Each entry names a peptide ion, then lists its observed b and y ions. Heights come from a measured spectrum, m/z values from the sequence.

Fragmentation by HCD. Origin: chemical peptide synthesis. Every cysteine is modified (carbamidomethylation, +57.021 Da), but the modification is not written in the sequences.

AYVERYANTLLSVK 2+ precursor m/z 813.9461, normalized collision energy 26
mz 147.11 intens 60 = y1
mz 235.11 intens 5 = b2
mz 246.18 intens 48 = y2
mz 333.21 intens 100 = y3
mz 334.18 intens 7 = b3
mz 446.30 intens 37 = y4
mz 534.76 intens 42 = b9²⁺
mz 559.38 intens 9 = y5
mz 582.84 intens 32 = y10²⁺
mz 591.30 intens 45 = b10²⁺
mz 619.32 intens 8 = b5
mz 647.84 intens 22 = b11²⁺
mz 691.36 intens 35 = b12²⁺
mz 774.47 intens 7 = y7
mz 782.38 intens 5 = b6
mz 853.42 intens 8 = b7
mz 967.46 intens 10 = b8
mz 1008.57 intens 8 = y9
mz 1068.51 intens 36 = b9
mz 1181.59 intens 44 = b10
mz 1294.68 intens 73 = b11
mz 1381.71 intens 40 = b12
mz 1480.78 intens 34 = b13

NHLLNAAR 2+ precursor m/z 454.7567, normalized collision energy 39
mz 175.12 intens 38 = y1
mz 246.16 intens 5 = y2
mz 252.11 intens 93 = b2
mz 317.19 intens 8 = y3
mz 365.19 intens 18 = b3
mz 397.74 intens 13 = y7²⁺
mz 431.24 intens 30 = y4
mz 478.28 intens 1 = b4
mz 544.32 intens 100 = y5
mz 657.40 intens 98 = y6

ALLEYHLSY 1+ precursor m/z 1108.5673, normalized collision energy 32
mz 185.13 intens 12 = b2
mz 269.11 intens 1 = y2
mz 298.21 intens 19 = b3
mz 382.20 intens 2 = y3
mz 427.26 intens 33 = b4
mz 519.26 intens 43 = y4
mz 590.32 intens 21 = b5
mz 727.38 intens 100 = b6
mz 811.36 intens 6 = y6
mz 840.46 intens 50 = b7
mz 924.45 intens 4 = y7
mz 927.49 intens 18 = b8

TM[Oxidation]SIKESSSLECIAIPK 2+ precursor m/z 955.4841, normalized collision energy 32
mz 147.11 intens 13 = y1
mz 244.17 intens 100 = y2
mz 249.09 intens 13 = b2
mz 336.12 intens 11 = b3
mz 357.25 intens 7 = y3
mz 428.29 intens 5 = y4
mz 449.21 intens 7 = b4
mz 605.29 intens 11 = b11²⁺
mz 685.30 intens 20 = b12²⁺
mz 706.34 intens 8 = b6
mz 731.38 intens 4 = y13²⁺
mz 777.36 intens 5 = b14²⁺
mz 880.41 intens 7 = b8
mz 1030.56 intens 5 = y9
mz 1209.57 intens 13 = b11
mz 1333.67 intens 9 = y12
mz 1369.60 intens 8 = b12
mz 1461.76 intens 8 = y13
mz 1553.72 intens 8 = b14
mz 1666.80 intens 9 = b15

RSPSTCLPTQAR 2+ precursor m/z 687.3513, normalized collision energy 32
mz 175.12 intens 81 = y1
mz 244.14 intens 46 = b2
mz 246.16 intens 9 = y2
mz 401.70 intens 8 = b7²⁺
mz 428.23 intens 7 = b4
mz 450.22 intens 7 = b8²⁺
mz 529.27 intens 6 = b5
mz 565.78 intens 22 = y10²⁺
mz 572.32 intens 36 = y5
mz 600.30 intens 14 = b11²⁺
mz 609.30 intens 8 = y11²⁺
mz 685.40 intens 15 = y6
mz 689.30 intens 27 = b6
mz 802.39 intens 100 = b7
mz 845.43 intens 18 = y7
mz 946.48 intens 17 = y8
mz 1000.49 intens 26 = b9
mz 1033.51 intens 11 = y9
mz 1128.55 intens 21 = b10
mz 1130.56 intens 97 = y10
mz 1199.58 intens 42 = b11
mz 1217.59 intens 75 = y11

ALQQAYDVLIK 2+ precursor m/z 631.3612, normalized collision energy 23
mz 147.11 intens 19 = y1
mz 185.13 intens 31 = b2
mz 260.20 intens 12 = y2
mz 313.19 intens 35 = b3
mz 373.28 intens 13 = y3
mz 441.25 intens 15 = b4
mz 472.35 intens 9 = y4
mz 475.27 intens 2 = y8²⁺
mz 512.28 intens 23 = b5
mz 539.30 intens 100 = y9²⁺
mz 587.38 intens 21 = y5
mz 595.84 intens 15 = y10²⁺
mz 675.35 intens 5 = b6
mz 750.44 intens 53 = y6
mz 790.37 intens 3 = b7
mz 821.48 intens 63 = y7
mz 889.44 intens 5 = b8
mz 949.54 intens 83 = y8
mz 1002.53 intens 7 = b9
mz 1077.59 intens 31 = y9
mz 1115.61 intens 6 = b10

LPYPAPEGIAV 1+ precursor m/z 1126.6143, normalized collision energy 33
mz 189.12 intens 5 = y2
mz 211.14 intens 20 = b2
mz 359.23 intens 2 = y4
mz 374.21 intens 17 = b3
mz 471.26 intens 16 = b4
mz 488.27 intens 3 = y5
mz 542.30 intens 25 = b5
mz 585.32 intens 100 = y6
mz 639.35 intens 1 = b6
mz 656.36 intens 7 = y7
mz 753.41 intens 50 = y8
mz 768.39 intens 5 = b7
mz 825.41 intens 11 = b8
mz 916.48 intens 10 = y9
mz 938.50 intens 10 = b9
mz 1009.54 intens 5 = b10
mz 1013.53 intens 10 = y10

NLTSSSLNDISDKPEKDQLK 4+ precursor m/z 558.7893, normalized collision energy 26
mz 147.11 intens 3 = y1
mz 228.13 intens 40 = b2
mz 260.20 intens 2 = y2
mz 329.18 intens 7 = b3
mz 388.26 intens 3 = y3
mz 416.21 intens 1 = b4
mz 429.24 intens 3 = y7²⁺
mz 434.24 intens 4 = y11³⁺
mz 472.58 intens 5 = y12³⁺
mz 493.29 intens 15 = y8²⁺
mz 503.28 intens 1 = y4
mz 510.60 intens 15 = y13³⁺
mz 548.29 intens 5 = y14³⁺
mz 550.80 intens 11 = y9²⁺
mz 577.30 intens 7 = y15³⁺
mz 590.28 intens 6 = b6
mz 594.32 intens 100 = y10²⁺
mz 606.31 intens 21 = y16³⁺
mz 631.38 intens 1 = y5
mz 635.33 intens 24 = y17³⁺
mz 650.86 intens 38 = y11²⁺
mz 669.01 intens 66 = y18³⁺
mz 696.01 intens 6 = b19³⁺
mz 703.36 intens 3 = b7
mz 706.70 intens 2 = y19³⁺
mz 708.37 intens 52 = y12²⁺
mz 765.39 intens 68 = y13²⁺
mz 801.39 intens 2 = b15²⁺
mz 821.94 intens 14 = y14²⁺
mz 857.47 intens 16 = y7
mz 865.45 intens 24 = y15²⁺
mz 908.97 intens 59 = y16²⁺
mz 932.43 intens 6 = b9
mz 952.48 intens 12 = y17²⁺
mz 985.57 intens 2 = y8
mz 1187.63 intens 2 = y10